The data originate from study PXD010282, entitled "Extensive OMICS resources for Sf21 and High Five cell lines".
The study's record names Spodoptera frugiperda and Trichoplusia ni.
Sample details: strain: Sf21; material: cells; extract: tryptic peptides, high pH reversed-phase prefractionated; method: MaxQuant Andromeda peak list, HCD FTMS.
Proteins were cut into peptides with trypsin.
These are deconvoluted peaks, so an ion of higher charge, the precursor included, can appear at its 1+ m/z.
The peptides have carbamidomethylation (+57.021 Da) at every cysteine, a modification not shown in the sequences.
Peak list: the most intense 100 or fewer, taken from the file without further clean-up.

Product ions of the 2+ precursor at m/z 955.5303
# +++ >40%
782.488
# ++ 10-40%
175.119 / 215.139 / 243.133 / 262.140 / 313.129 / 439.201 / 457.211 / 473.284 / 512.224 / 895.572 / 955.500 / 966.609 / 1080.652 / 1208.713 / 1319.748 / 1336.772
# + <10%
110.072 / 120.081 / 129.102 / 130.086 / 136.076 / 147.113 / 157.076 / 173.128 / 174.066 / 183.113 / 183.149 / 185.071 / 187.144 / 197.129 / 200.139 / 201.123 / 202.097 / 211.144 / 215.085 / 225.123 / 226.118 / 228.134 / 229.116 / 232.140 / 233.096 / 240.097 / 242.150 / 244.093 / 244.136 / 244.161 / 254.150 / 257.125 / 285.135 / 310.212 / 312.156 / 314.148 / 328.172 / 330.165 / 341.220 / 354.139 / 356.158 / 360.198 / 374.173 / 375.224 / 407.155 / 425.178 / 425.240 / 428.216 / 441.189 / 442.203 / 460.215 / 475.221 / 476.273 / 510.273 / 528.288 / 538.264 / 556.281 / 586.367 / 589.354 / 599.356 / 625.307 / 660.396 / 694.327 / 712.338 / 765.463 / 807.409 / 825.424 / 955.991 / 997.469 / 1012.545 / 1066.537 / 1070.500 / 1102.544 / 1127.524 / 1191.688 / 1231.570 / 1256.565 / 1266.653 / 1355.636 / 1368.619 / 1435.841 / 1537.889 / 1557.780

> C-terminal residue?
Arginine (R)

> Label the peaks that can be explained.
175.12 y1
232.14 y2
360.20 y3
473.28 y4
586.37 y5
782.49 y7
895.57 y8
966.61 y9
1080.65 y10
1208.71 y11
1336.77 y12
1435.84 y13
243.13 b2
374.17 b3
475.22 b4
765.46 y7-NH3
1191.69 y11-NH3
1319.75 y12-NH3
225.12 b2-H2O
457.21 b4-H2O
556.28 b5-H2O
997.47 b9-H2O
215.14 a2
173.13 int. TV-CO
183.11 int. TV-H2O
183.15 int. IP-CO
197.13 int. PV
200.14 int. VQ-CO
201.12 int. TV
211.14 int. IP
215.09 int. MT-H2O
228.13 int. VQ
233.10 int. MT
242.15 int. LQ
257.13 int. QQ
310.21 int. IPV
314.15 int. QNA
442.20 int. QQNA
244.14 b2+i

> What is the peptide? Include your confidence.
1) ELMTVQQNAIPVILQGR - 99%

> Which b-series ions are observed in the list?
b2, b3 and b4.